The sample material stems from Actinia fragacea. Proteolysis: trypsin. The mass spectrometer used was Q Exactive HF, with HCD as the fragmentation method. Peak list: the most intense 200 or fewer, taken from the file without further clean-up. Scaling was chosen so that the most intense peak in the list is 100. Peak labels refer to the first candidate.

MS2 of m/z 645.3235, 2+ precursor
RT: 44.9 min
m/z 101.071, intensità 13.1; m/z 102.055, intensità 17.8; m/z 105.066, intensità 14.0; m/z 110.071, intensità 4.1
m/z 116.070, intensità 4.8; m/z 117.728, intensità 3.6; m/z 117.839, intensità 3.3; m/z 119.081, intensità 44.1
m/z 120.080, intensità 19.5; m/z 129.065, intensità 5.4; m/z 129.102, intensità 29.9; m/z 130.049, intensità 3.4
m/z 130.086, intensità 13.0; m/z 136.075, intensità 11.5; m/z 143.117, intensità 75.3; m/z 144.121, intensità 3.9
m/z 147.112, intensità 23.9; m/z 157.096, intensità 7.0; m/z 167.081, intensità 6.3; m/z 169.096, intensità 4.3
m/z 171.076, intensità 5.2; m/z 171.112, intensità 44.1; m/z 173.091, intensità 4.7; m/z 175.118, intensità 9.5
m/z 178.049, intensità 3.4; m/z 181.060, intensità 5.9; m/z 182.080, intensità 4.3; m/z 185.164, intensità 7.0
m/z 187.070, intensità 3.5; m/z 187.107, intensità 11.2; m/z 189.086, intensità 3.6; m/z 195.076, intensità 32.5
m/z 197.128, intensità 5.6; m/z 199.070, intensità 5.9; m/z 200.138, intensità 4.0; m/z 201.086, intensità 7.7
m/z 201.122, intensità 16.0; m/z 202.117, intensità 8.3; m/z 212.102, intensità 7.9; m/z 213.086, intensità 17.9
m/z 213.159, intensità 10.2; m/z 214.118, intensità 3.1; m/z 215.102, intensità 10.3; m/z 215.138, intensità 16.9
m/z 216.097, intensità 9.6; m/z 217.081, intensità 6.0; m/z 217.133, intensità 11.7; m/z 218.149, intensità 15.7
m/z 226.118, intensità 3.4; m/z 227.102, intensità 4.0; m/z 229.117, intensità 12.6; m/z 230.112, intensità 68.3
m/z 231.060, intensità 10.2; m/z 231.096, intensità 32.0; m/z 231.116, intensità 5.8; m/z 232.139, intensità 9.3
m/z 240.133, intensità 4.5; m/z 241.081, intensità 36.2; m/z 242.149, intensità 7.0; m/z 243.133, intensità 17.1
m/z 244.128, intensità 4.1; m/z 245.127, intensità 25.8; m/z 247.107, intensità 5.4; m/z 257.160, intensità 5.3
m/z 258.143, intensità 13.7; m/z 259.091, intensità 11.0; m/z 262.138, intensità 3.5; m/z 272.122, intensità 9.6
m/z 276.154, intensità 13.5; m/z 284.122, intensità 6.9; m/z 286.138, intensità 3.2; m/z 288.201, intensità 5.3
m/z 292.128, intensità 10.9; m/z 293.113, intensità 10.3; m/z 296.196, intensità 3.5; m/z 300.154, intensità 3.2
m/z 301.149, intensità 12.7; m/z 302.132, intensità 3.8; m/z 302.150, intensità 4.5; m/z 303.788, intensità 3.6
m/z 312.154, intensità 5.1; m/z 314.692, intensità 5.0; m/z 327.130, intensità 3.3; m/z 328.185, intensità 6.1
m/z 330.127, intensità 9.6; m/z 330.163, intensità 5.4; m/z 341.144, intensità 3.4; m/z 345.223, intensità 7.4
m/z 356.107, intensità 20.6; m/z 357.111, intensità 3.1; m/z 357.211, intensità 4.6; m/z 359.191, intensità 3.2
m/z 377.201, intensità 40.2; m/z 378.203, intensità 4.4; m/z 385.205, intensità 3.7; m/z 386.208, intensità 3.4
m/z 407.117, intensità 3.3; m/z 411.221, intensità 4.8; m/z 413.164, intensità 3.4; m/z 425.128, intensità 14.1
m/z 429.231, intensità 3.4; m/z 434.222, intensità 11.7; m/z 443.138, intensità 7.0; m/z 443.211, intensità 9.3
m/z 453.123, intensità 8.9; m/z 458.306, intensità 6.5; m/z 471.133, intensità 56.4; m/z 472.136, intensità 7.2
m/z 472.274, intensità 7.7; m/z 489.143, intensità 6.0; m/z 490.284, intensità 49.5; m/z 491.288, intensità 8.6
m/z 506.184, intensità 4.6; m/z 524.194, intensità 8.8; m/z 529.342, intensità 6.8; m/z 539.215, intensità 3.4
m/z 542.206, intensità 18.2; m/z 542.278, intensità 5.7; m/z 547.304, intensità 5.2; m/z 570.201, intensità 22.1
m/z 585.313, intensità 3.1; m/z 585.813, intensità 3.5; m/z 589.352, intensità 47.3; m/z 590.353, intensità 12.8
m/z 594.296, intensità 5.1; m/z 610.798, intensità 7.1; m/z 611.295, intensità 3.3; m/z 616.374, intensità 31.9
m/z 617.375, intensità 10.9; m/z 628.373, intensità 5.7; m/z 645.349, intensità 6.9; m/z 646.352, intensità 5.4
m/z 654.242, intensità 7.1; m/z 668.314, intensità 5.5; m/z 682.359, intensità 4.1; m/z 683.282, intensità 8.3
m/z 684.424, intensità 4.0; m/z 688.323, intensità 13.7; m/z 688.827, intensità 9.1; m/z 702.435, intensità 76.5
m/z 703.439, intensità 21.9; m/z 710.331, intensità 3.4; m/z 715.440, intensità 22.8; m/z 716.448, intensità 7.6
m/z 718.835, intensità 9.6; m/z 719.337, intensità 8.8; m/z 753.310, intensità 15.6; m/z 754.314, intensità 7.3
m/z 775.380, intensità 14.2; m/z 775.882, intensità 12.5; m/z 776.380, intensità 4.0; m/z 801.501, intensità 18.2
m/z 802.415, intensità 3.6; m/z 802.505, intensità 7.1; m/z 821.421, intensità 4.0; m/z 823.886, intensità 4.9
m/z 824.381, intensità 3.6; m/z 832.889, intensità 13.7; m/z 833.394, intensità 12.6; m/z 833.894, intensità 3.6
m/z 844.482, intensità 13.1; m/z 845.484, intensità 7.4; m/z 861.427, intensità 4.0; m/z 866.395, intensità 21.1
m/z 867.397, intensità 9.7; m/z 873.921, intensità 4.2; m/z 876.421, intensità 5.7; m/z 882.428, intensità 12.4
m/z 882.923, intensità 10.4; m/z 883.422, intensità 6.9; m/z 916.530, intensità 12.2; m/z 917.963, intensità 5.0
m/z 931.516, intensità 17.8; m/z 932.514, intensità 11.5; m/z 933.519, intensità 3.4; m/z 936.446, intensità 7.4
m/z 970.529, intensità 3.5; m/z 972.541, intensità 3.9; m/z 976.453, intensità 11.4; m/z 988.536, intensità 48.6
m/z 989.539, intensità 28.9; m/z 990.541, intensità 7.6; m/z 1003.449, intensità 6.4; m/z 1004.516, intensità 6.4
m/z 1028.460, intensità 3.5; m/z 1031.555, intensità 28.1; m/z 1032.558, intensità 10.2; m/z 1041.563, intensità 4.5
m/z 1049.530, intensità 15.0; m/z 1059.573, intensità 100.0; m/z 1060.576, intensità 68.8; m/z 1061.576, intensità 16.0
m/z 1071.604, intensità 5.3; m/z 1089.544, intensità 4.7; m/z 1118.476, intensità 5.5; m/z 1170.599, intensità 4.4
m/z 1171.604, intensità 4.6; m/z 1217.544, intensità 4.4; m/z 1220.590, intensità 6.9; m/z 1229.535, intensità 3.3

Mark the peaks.
147.112 y1; 276.154 y2; 377.201 y3; 490.284 y4; 589.352 y5; 702.435 y6; 801.501 y7; 916.530 y8; 1031.555 y9; 259.091 b2; 489.143 b4; 129.102 y1-18; 130.086 y1-17; 258.143 y2-18; 359.191 y3-18; 472.274 y4-18; 684.424 y6-18; 241.081 b2-18; 356.107 b3-18; 471.133 b4-18; 570.201 b5-18; 683.282 b6-18; 102.055 a1; 231.096 a2; 328.185 internal DVL; 330.127 internal DDV; 443.211 internal DDVL; 357.111 b3-18 isotope; 378.203 y3 isotope; 472.136 b4-18 isotope; 491.288 y4 isotope; 590.353 y5 isotope; 703.439 y6 isotope; 802.505 y7 isotope; 1032.558 y9 isotope

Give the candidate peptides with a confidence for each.
EEDDVLVLTEK
Estimated probability: 99%

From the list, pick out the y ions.
y1, y2, y3, y4, y5, y6, y7, y8 and y9.

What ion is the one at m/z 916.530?
m/z 916.530 corresponds to y8, i.e. the last 8 residues (DVLVLTEK), charge 1+.